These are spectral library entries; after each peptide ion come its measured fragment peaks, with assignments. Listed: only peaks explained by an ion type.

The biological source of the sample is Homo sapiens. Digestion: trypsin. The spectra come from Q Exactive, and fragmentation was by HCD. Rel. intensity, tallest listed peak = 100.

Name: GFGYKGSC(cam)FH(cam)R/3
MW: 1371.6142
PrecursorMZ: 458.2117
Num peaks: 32
110.072 4 immonium H
112.087 2 immonium R-NH3
120.081 100 immonium F
133.043 3 immonium C(cam)
136.076 18 immonium Y
158.092 2 y1-NH3
175.119 20 y1
177.102 84 a2
185.105 1 y2(2+)
186.123 7 KG internal
205.097 11 b2
262.118 2 b3
292.165 2 YK internal
369.199 7 y2
382.170 3 y5(2+)
390.181 6 y9(3+)
406.209 3 GYKG internal
410.679 6 y6(2+)
439.205 6 y10(3+)
465.720 2 y7-H2O(2+)
466.213 4 y7-NH3(2+)
474.727 24 y7(2+)
516.268 5 y3
556.255 6 y8(2+)
575.762 2 y9-H2O(2+)
576.261 4 y9-NH3(2+)
584.769 27 y9(2+)
676.300 3 y4
763.330 17 y5
803.322 2 y6-NH3
820.351 26 y6
948.445 6 y7
Confidence: 90%